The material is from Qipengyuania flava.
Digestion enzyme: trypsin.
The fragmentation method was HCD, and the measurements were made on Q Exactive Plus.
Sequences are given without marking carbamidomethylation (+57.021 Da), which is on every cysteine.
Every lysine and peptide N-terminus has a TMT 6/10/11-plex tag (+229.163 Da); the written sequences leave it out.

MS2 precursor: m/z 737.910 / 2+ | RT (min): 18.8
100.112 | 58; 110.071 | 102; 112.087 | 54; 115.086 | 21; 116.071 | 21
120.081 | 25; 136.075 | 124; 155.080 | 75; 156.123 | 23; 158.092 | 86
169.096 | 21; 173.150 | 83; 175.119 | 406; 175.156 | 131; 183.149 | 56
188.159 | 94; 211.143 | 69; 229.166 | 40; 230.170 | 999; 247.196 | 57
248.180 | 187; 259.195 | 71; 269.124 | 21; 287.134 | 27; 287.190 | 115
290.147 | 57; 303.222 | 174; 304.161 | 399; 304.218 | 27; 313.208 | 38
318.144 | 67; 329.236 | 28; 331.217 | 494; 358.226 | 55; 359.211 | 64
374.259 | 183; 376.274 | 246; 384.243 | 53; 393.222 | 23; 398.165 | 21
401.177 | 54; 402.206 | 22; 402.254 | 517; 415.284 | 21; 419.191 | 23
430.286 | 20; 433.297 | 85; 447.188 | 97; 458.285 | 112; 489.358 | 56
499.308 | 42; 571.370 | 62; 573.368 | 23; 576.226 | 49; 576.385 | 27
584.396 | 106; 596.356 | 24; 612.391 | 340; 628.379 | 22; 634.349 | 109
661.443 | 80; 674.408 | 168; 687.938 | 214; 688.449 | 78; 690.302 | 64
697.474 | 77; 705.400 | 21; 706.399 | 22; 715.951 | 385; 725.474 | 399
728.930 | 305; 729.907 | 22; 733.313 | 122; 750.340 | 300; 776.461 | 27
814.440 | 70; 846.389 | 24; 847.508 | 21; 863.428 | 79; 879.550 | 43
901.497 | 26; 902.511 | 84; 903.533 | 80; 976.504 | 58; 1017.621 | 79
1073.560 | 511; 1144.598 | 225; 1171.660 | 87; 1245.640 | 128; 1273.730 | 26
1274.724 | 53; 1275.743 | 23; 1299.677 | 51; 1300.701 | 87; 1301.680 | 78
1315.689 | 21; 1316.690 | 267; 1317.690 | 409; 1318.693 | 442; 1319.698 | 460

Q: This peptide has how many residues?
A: The peptide is 11 residues long.

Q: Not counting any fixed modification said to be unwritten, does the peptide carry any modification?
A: Nope.

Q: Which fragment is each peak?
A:
y(1)	175.119
y(2)	304.161
y(6)	750.340
y(7)	863.428
y(8)	976.504
y(9)	1073.560
y(10)	1144.598
b(1)	331.217
b(2)	402.254
b(3)	499.308
b(4)	612.391
b(5)	725.474
b(7)	879.550
b(9)	1171.660
b(10)	1300.701
y(1)-17	158.092
y(2)-17	287.134
y(5)-18^2+	318.144
y(6)-17	733.313
b(2)-18	384.243
a(1)	303.222
a(2)	374.259
a(4)	584.396
int(PGYE)	447.188
int(PGYEE)	576.226
R-17 immonium	112.087
Y immonium	136.075
intact tag	230.170

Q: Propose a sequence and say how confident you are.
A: TAPILPGYEER
Assignment confidence: 0.99